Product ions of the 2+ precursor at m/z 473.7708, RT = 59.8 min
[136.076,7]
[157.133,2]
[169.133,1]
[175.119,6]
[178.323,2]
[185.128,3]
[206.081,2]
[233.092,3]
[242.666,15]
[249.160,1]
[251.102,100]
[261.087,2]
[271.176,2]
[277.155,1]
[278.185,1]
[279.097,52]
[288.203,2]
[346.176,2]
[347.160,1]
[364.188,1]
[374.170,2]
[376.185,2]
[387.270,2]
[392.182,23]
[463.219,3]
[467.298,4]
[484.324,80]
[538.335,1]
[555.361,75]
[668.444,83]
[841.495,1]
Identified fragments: 251.102 = a2, 668.444 = y6, 484.324 = y4, 555.361 = y5, 279.097 = b2, 392.182 = b3, 242.666 = y4^2, 136.076 = Y immonium, 175.119 = y1, 467.298 = y4-17, 463.219 = b4, 185.128 = internal-LA, 374.170 = b3-18, 157.133 = internal-LA-28, 271.176 = y2-17, 288.203 = y2, 387.270 = y3, 261.087 = b2-18, 249.160 = internal-YL-28, 538.335 = y5-17, 277.155 = internal-YL, 278.185 = y5^2, 364.188 = a3
Suggested sequence: DYLAPVLR (very high, 99%)
Formula: C44H71N11O12; Calculated monoisotopic mass: 945.5284 Da; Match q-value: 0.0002

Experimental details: Organisms in this study: Yarrowia lipolytica and Rhodotorula toruloides. Sample conditions: strain: IFO0880; material: cells; method: label-free data-dependent acquisition, Orbitrap Fusion Lumos. Digestion protease: trypsin. Ions fragmented via HCD.